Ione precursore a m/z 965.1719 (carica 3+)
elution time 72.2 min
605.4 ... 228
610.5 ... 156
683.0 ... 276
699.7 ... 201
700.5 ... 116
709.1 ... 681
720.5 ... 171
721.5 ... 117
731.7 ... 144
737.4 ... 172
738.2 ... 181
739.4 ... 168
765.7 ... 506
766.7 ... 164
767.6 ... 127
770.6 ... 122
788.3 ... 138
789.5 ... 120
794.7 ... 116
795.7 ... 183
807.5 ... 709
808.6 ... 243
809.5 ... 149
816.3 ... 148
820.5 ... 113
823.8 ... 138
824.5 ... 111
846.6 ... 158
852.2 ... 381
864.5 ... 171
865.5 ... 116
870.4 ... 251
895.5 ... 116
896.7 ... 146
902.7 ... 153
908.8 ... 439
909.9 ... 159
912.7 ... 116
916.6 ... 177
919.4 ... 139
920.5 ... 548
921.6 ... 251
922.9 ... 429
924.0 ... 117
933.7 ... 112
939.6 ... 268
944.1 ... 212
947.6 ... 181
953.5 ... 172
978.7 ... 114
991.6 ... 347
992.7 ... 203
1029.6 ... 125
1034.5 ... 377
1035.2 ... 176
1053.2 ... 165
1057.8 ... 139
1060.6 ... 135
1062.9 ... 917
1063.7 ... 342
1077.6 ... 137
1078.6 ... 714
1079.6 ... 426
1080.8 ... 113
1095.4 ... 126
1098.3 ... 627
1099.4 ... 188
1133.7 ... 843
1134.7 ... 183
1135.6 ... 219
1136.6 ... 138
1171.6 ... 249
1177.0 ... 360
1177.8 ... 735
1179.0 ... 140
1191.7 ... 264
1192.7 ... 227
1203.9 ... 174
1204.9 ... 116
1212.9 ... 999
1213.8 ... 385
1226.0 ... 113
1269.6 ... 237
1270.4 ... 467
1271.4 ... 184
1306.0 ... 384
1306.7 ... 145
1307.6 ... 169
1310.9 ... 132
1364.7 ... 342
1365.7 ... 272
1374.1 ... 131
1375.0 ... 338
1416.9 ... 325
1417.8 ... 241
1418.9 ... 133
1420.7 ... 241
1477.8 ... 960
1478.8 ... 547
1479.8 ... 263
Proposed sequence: VADALASAAGHLDD(cam)LPGALSALSDLHAHK (40%); alternatively VADALASAAGH(cam)LDDLPGALSALSDLHAHK (15%); alternatively VADALASAAGHLD(cam)DLPGALSALSDLHAHK (15%)
Precursor neutral mass: 2892.494 Da
Annotated peaks (best match): 605.4 y5 | 683.0 b14^2+ | 709.1 y14^2+ | 720.5 y6 | 765.7 y15^2+ | 807.5 y7 | 808.6 y7 M+1 | 852.2 b18^2+ | 920.5 y8 | 921.6 y8 M+1 | 991.6 y9 | 992.7 y9 M+1 | 1034.5 y19^2+ | 1062.9 y20^2+ | 1077.6 b12 | 1078.6 y10 | 1079.6 y10 M+1 | 1098.3 y21^2+ | 1133.7 y22^2+ | 1177.0 y23^2+ | 1191.7 y11 | 1212.9 y24^2+ | 1270.4 b26^2+ | 1306.0 b27^2+ | 1364.7 b14 | 1365.7 b14 M+1 | 1416.9 y14 | 1417.8 y14 M+1 | 1477.8 b15 | 1478.8 b15 M+1

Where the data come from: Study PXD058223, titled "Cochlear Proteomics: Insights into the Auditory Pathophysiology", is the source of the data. The analysed material came from Mus musculus. Cochlear proteomes of adult mice with normal hearing and with noise-induced hearing loss (after 130 dB SPL white noise) were compared, with neonatal mice as a third group. The aim was to find proteins and pathways linked to hearing loss and regeneration. Conditions of this sample: strain: BALB/c; material: cochlea. The digestion used trypsin. MS/MS on LTQ Orbitrap Velos, fragmentation by CID. Low-resolution MS/MS; allow 0.5 m/z on fragment masses.